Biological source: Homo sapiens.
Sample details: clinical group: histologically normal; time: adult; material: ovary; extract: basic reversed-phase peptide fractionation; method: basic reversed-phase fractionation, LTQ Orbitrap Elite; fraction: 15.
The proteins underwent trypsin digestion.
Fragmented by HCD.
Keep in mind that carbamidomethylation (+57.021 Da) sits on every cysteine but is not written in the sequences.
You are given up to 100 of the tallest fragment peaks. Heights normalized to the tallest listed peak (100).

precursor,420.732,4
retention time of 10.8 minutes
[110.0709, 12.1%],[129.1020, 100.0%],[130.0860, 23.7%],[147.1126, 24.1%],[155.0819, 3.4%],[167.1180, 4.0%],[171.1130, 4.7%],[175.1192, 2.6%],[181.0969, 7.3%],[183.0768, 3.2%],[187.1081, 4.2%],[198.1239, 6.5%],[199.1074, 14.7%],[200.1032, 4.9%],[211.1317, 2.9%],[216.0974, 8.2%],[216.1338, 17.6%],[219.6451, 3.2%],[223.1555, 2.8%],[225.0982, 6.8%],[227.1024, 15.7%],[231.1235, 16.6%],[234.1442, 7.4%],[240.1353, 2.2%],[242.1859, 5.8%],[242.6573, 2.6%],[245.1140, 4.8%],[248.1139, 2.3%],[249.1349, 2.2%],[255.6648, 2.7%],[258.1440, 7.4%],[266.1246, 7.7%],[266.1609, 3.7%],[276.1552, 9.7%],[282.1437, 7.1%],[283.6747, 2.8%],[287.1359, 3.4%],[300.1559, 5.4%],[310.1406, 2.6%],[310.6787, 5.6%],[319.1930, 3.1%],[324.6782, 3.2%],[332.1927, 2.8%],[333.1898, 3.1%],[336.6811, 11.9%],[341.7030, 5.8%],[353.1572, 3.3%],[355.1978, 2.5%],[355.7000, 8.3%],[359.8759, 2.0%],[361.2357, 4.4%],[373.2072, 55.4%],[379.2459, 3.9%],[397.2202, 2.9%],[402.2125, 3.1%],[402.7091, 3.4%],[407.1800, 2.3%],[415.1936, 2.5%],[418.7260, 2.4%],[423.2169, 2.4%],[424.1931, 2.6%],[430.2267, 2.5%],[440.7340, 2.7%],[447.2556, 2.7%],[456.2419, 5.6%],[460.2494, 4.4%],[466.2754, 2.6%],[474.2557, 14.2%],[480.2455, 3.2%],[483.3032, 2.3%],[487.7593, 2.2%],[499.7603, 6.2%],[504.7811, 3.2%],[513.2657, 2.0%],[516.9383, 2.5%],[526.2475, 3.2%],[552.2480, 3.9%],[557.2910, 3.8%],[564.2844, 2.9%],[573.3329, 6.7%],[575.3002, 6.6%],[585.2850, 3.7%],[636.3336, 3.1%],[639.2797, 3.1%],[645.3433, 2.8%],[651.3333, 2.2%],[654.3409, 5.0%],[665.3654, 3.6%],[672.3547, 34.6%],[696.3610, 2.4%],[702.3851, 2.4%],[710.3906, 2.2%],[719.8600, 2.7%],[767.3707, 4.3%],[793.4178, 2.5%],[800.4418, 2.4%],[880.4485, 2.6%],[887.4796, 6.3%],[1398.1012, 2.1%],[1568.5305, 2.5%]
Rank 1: LKHSQAQSKPTTPEK [0.99]
Backbone bonds with an ion: 12 of 14
Source protein: Brefeldin A-inhibited guanine nucleotide-exchange protein 2 (ARFGEF2, Q9Y6D5)
Taxon: Homo sapiens
Order not shown by the fragments: L1-K2, Q5-A6
Marked peaks: 110.0709: imm. H; 129.1020: y1-18; 130.0860: y1-17; 147.1126: y1; 171.1130: int(PT-28); 181.0969: int(PT-18); 187.1081: y3^2; 198.1239: int(SK-18); 199.1074: int(PT); 200.1032: int(QA); 216.0974: int(SQ); 216.1338: int(SK); 225.0982: int(HS); 227.1024: int(PE); 242.1859: b2; 258.1440: y2-18; 266.1609: int(KH); 276.1552: y2; 282.1437: int(PTT-18); 287.1359: int(SQA); 300.1559: int(PTT); 324.6782: b6-17^2; 333.1898: b6^2; 336.6811: y6^2; 353.1572: int(HSQ); 355.1978: y3-18; 361.2357: b3-18; 373.2072: y3; 379.2459: b3; 397.2202: b7^2; 415.1936: int(SQAQ); 424.1931: int(HSQA); 440.7340: b8^2; 456.2419: y4-18; 466.2754: b4; 474.2557: y4; 480.2455: y13^3; 499.7603: y9-17^2; 504.7811: b9^2; 526.2475: int(PTTPE); 557.2910: y5-18; 575.3002: y5; 645.3433: b12-18^2; 651.3333: y12^2; 654.3409: y6-18; 665.3654: b6; 672.3547: y6; 719.8600: y13^2; 793.4178: b7; 800.4418: y7; 880.4485: b8; 887.4796: y8